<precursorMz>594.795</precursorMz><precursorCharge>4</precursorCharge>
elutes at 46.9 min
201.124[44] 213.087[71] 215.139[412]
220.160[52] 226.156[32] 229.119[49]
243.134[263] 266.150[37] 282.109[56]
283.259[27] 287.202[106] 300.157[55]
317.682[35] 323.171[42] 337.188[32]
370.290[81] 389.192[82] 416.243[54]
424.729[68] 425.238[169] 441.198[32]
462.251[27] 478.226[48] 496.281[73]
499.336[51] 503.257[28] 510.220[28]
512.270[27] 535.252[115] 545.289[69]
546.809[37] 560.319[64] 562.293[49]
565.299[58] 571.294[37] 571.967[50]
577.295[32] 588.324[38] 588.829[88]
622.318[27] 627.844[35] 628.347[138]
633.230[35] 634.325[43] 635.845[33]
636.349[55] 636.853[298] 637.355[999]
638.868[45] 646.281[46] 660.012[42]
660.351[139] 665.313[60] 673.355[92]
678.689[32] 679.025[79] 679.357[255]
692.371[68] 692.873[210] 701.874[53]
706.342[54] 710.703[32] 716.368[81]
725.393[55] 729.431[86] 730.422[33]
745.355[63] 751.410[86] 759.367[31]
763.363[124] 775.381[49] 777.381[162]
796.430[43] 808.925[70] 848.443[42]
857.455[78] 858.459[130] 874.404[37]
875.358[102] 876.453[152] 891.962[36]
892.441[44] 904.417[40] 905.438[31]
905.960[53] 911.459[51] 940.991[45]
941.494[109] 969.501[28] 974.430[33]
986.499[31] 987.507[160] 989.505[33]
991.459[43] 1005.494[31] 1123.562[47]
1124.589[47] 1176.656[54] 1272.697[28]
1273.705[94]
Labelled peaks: 201.124 is internal VE-28; 213.087 is internal PD; 215.139 is a2; 220.160 is internal SK[+4.0251]; 229.119 is internal VE; 243.134 is b2; 283.259 is y2; 287.202 is internal PGK[+4.0251]; 300.157 is b3; 370.290 is y3; 416.243 is internal EPGK[+4.0251]; 425.238 is y11^3+; 441.198 is internal PDVE; 496.281 is b5; 499.336 is y4; 545.289 is internal PGK[+4.0251]EE; 560.319 is y9^2+; 565.299 is b6-98; 571.967 is y15^3+; 588.829 is y10^2+; 628.347 is y11-18^2+; 637.355 is y11^2+; 692.873 is y12-18^2+; 701.874 is y12^2+; 729.431 is y6; 751.410 is y13^2+; 775.381 is b15-98^2+; 777.381 is b8-98; 808.925 is y14^2+; 848.443 is y15-18^2+; 857.455 is y15^2+; 858.459 is y7; 875.358 is b8; 876.453 is b9-98; 891.962 is y16-98^2+; 941.494 is y17-98^2+; 969.501 is y8-18; 974.430 is b9; 987.507 is y8; 1005.494 is b10-98; 1176.656 is y10; 1273.705 is y11
Candidates, best first:
- LEGPVS[+79.9663]PDVEPGK[+4.0251]EETEESK[+4.0251]K[+4.0251] [0.99]
Monoisotopic mass: 2375.1535 Da; Cleavages seen: 16 of 20; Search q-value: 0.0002; Organism: Homo sapiens; Observed mass: 2375.151 Da

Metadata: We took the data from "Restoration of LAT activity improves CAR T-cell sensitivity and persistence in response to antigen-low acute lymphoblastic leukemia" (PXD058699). Species sampled: Homo sapiens. Recorded for this sample: strain: Jurkat (CD22BBz CAR clone) co-incubated with NALM6; material: cells; time: 15 min co-incubation; extract: phosphopeptides (TiO2 and Fe-NTA enrichment); fraction: high pH fraction 6. enzyme=trypsin. The measurements used Q Exactive HF-X as the mass spectrometer and HCD for fragmentation.